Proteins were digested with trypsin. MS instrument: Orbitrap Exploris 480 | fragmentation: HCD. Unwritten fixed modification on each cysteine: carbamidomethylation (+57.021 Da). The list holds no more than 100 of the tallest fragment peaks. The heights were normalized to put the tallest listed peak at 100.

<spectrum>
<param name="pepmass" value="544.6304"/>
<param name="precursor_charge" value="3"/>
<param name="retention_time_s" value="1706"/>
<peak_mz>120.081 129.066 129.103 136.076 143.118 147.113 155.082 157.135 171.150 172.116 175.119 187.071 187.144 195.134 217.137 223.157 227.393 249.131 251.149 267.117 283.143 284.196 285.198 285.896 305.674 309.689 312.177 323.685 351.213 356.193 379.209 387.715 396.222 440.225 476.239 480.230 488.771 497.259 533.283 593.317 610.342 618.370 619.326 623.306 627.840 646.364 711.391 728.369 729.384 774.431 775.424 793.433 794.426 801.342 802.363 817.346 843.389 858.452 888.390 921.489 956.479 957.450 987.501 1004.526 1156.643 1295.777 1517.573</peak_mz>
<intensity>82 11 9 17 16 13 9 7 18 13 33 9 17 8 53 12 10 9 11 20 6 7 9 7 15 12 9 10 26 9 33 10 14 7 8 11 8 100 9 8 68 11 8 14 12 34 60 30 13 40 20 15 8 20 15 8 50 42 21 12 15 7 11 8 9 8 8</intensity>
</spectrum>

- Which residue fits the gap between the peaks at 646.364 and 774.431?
  Gap: 128.067 | Match: glutamine (Q) | Residue mass: 128.059

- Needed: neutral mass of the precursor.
  1630.869 Da. Working: subtract the proton mass 1.00728 from the m/z, then multiply by 3.

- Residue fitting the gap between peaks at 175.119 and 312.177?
  Between the peaks lies a gap of 137.058, matching histidine (H), for which the residue mass is 137.059.

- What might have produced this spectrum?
  GALHPGLQFTLGQHR (0.99)

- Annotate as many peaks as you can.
  175.119: y1
312.177: y2
497.259: y4
249.131: y4++
610.342: y5
305.674: y5++
711.391: y6
356.193: y6++
858.452: y7
1156.643: y10
129.066: b2
379.209: b4
533.283: b6
646.364: b7
323.685: b7++
774.431: b8
387.715: b8++
921.489: b9
729.384: b14++
480.230: y4-NH3
593.317: y5-NH3
1004.526: b10-H2O
351.213: a4
618.370: a7
155.082: int. PG
223.157: int. LH-CO
251.149: int. LH
396.222: int. PGLQ
120.081: imm(F)

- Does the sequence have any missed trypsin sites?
  It has none.